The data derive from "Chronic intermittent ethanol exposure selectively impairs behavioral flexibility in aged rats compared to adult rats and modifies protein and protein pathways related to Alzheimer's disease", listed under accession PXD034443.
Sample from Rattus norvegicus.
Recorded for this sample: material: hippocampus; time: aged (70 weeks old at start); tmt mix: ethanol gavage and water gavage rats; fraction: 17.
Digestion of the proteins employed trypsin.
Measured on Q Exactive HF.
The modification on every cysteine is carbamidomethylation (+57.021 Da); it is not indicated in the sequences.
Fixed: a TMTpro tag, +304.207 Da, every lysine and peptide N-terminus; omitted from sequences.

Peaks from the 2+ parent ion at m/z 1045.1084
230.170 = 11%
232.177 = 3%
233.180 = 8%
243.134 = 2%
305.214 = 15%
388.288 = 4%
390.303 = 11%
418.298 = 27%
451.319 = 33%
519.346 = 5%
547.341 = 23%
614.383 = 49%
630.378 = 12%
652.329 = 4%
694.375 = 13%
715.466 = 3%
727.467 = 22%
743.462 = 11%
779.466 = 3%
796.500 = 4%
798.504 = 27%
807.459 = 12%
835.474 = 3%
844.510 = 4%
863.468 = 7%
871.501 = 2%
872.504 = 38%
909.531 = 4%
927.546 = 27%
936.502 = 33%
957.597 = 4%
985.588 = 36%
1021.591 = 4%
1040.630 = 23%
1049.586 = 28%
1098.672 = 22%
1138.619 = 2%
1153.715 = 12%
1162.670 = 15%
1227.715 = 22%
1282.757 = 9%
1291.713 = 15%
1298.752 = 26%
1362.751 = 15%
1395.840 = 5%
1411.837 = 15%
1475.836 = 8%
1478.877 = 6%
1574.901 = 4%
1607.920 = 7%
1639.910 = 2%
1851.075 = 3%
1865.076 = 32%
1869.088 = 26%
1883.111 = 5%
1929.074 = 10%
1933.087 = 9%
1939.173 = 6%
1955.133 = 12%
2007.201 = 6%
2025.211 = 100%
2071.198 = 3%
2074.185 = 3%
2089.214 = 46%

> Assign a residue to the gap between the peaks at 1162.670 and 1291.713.
The gap is 129.043, which matches glutamate (E), residue mass 129.043.

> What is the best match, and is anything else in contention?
{"LEM[Oxidation]LEIIEAIYK": "99%"}

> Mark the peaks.
451.319 -> y1; 614.383 -> y2; 727.467 -> y3; 798.504 -> y4; 927.546 -> y5; 1040.630 -> y6; 1153.715 -> y7; 1282.757 -> y8; 1395.840 -> y9; 418.298 -> b1; 547.341 -> b2; 694.375 -> b3; 807.459 -> b4; 936.502 -> b5; 1049.586 -> b6; 1162.670 -> b7; 1291.713 -> b8; 1362.751 -> b9; 1475.836 -> b10; 909.531 -> y5-18; 1478.877 -> y10-64; 1607.920 -> y11-64; 630.378 -> b3-64; 743.462 -> b4-64; 872.504 -> b5-64; 985.588 -> b6-64; 1098.672 -> b7-64; 1227.715 -> b8-64; 1298.752 -> b9-64; 1411.837 -> b10-64; 1574.901 -> b11-64; 390.303 -> a1; 519.346 -> a2; 779.466 -> a4; 1021.591 -> a6; 2089.214 -> prec; 243.134 -> int LE; 305.214 -> whole tag

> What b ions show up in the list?
b1, b2, b3, b4, b5, b6, b7, b8, b9 and b10.